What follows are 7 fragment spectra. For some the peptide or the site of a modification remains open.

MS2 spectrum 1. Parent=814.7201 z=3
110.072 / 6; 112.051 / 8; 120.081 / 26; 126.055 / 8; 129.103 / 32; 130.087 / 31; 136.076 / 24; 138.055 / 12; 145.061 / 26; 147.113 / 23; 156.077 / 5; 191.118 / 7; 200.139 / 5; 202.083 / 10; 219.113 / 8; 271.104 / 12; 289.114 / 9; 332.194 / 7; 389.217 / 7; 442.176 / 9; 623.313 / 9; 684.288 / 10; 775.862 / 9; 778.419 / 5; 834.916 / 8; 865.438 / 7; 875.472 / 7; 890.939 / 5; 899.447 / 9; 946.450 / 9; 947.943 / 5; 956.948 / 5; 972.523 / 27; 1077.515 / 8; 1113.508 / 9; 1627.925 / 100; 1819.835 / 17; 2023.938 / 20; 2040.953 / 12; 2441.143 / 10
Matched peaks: nothing assigned
Plausible peptides: unidentified

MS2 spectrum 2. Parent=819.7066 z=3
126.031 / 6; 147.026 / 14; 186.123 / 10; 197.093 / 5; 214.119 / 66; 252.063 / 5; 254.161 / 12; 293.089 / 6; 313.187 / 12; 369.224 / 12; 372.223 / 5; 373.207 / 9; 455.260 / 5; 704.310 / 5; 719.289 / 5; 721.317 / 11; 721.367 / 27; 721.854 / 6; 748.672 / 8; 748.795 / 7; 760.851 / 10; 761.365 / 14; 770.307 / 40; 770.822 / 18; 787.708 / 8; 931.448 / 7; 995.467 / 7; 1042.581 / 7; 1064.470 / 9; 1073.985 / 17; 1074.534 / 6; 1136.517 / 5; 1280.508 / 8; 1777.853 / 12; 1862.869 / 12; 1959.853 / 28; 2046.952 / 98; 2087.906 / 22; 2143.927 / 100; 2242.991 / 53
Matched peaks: 186.123 is a2 | 197.093 is b2-NH3 | 214.119 is b2 | 313.187 is b3 | 372.223 is y3 | 748.672 is y22+++ | 995.467 is y20-H3PO4++ | 1959.853 is y18 | 2046.952 is y21-H3PO4 | 2087.906 is y20
Plausible peptides:
1. VNVGGAS(ph)N(deam)TDGPSRGSGEYAKPQK: 20%
2. VNVGGAS(ph)NTDGPSRGSGEYAKPQ(deam)K: 10%

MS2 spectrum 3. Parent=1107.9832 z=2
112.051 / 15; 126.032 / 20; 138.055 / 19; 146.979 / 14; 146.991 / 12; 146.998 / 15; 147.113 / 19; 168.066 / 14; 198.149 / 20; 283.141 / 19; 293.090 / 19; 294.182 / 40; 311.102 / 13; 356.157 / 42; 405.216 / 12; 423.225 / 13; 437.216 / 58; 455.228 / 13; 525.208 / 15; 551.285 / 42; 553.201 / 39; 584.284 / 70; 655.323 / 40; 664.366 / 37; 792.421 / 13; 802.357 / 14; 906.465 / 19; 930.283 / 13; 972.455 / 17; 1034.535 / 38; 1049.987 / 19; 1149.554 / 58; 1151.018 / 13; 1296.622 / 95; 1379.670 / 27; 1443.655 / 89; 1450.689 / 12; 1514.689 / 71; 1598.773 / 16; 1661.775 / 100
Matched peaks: 147.113 is y1 | 294.182 is y2 | 356.157 is b4-H3PO4 | 405.216 is y3-H2O | 423.225 is y3 | 455.228 is b5-H3PO4 | 525.208 is a5 | 551.285 is y4 | 553.201 is b5 | 664.366 is y5 | 792.421 is y6 | 906.465 is y7 | 972.455 is y16-H3PO4++ | 1034.535 is y8 | 1149.554 is y9 | 1296.622 is y10 | 1443.655 is y11 | 1450.689 is y12-CH4SO | 1514.689 is y12 | 1661.775 is y13
Plausible peptides:
1. ATS(ph)NVFAM(ox)FDQNQIQEFK selected as M+1: 90%
2. AT(ph)SNVFAM(ox)FDQNQIQEFK selected as M+1: 10%
Localization is not certain.
PTMs: phosphorylation on S3 and oxidation on M8; Matched intensity: 64%

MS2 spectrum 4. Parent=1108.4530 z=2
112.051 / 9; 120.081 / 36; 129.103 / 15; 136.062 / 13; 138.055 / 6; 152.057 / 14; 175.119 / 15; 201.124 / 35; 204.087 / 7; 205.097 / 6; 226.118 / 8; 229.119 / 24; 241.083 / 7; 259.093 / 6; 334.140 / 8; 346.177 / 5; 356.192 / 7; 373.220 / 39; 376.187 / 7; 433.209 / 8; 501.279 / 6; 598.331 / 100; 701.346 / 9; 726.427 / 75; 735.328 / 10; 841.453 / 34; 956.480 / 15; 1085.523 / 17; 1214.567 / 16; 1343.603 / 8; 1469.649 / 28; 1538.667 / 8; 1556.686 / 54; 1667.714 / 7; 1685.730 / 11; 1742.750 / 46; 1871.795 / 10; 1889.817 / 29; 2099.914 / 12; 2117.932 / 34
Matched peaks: 120.081 is immonium F | 175.119 is y1 | 201.124 is a2 | 205.097 is internal FG | 226.118 is internal PQ | 229.119 is b2 | 241.083 is internal EE-H2O | 259.093 is internal EE | 334.140 is internal FGE | 356.192 is y3-NH3 | 373.220 is y3 | 376.187 is b3 | 433.209 is b4 | 501.279 is y4 | 598.331 is y5 | 726.427 is y6 | 735.328 is y13-H3PO4++ | 841.453 is y7 | 956.480 is y8 | 1085.523 is y9 | 1214.567 is y10 | 1343.603 is y11 | 1469.649 is y13-H3PO4 | 1556.686 is y14-H3PO4 | 1685.730 is y15-H3PO4 | 1742.750 is y16-H3PO4 | 1889.817 is y17-H3PO4
Plausible peptides:
1. DLFGESGS(ph)EEEDDKPQPTR: 98%
PTMs: phosphorylation on S8; Matched intensity: 81%

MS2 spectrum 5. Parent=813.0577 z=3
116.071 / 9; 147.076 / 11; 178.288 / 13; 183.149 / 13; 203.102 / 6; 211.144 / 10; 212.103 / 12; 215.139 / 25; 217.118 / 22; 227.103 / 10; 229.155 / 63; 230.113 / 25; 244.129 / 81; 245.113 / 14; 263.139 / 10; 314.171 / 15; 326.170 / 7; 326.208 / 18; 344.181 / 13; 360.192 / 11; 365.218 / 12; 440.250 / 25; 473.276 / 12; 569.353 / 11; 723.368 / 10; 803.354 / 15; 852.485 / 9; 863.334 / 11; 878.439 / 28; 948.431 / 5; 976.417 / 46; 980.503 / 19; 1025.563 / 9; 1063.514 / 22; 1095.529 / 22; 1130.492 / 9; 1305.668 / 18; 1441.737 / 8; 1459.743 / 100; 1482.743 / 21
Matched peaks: 183.149 is internal IP-CO | 211.144 is internal IP | 244.129 is y2-H2O | 245.113 is y2-NH3 | 326.170 is internal PLD | 344.181 is y3-NH3 | 365.218 is internal IPGP | 723.368 is y6 | 863.334 is b7 | 878.439 is b8-H3PO4 | 976.417 is b8 | 980.503 is y9 | 1095.529 is y10 | 1130.492 is b10 | 1305.668 is y12 | 1441.737 is y14-H2O | 1459.743 is y14
Plausible peptides:
1. KYSGPS(ph)YIPGPLDGSLYAQVDK selected as M+2: 35%
2. KYS(ph)GPSYIPGPLDGSLYAQVDK selected as M+2: 35%
3. KYSGPSY(ph)IPGPLDGSLYAQVDK selected as M+2: 10%
4. KY(ph)SGPSYIPGPLDGSLYAQVDK selected as M+2: 10%
Localization is not certain.

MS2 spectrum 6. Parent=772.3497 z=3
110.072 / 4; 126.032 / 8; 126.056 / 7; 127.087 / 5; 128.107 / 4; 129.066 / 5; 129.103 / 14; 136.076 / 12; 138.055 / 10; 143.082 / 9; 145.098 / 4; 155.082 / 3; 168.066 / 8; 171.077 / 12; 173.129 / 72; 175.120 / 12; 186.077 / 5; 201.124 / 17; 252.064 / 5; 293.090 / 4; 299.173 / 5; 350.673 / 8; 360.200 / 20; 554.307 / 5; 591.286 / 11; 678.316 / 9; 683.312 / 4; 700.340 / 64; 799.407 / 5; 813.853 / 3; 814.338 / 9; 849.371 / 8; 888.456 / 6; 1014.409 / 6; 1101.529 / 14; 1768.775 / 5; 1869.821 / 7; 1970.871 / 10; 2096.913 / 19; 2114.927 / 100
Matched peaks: 143.082 is internal AA | 173.129 is a2 | 175.120 is y1 | 201.124 is b2 | 350.673 is y6++ | 360.200 is y3 | 683.312 is y6-NH3 | 700.340 is y6 | 799.407 is y7 | 813.853 is y15++ | 849.371 is y16++ | 1101.529 is y10 | 1768.775 is y17 | 1869.821 is y18 | 1970.871 is y19 | 2096.913 is y21-H2O | 2114.927 is y21
Plausible peptides:
1. TVGSTTAAESTADNSTVPQDANR with a sodium ion in place of a proton (+21.982 Da); the site is not settled: 90%

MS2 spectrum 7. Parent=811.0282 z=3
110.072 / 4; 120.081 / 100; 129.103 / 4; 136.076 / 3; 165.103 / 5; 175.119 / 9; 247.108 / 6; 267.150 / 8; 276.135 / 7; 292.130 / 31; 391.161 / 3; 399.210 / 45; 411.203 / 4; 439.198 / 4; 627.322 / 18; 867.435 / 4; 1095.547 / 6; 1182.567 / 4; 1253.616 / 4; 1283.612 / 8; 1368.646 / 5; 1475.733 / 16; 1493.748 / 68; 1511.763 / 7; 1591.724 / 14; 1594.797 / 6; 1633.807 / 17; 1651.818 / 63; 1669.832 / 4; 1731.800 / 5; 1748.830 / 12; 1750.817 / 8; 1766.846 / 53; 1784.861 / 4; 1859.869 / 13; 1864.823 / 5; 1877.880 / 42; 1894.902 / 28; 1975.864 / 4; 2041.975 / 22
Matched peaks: 110.072 is immonium H | 120.081 is immonium F | 175.119 is y1 | 276.135 is internal FQ | 292.130 is b3 | 391.161 is internal FQD | 399.210 is y3 | 411.203 is a4 | 439.198 is b4 | 627.322 is y5 | 1182.567 is y11-H3PO4 | 1283.612 is y12-H3PO4 | 1493.748 is y14-H3PO4 | 1591.724 is y14 | 1594.797 is y15-H3PO4 | 1651.818 is y16-H3PO4 | 1766.846 is y17-H3PO4 | 1864.823 is y17 | 1894.902 is y18-H3PO4 | 1975.864 is y18-NH3 | 2041.975 is y19-H3PO4
Plausible peptides:
1. SGFFQDGTPLTGSRAS(ph)DLDHSR: 50%
2. SGFFQDGTPLTGS(ph)RASDLDHSR: 40%
3. SGFFQDGTPLT(ph)GSRASDLDHSR: 5%
Localization is not certain.

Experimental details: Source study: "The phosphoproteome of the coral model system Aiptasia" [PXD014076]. Sample: Exaiptasia diaphana. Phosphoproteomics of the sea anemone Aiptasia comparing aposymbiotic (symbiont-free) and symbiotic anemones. Cleaved with trypsin. Fragment peaks have been charge-reduced to 1+ wherever their charge could be determined.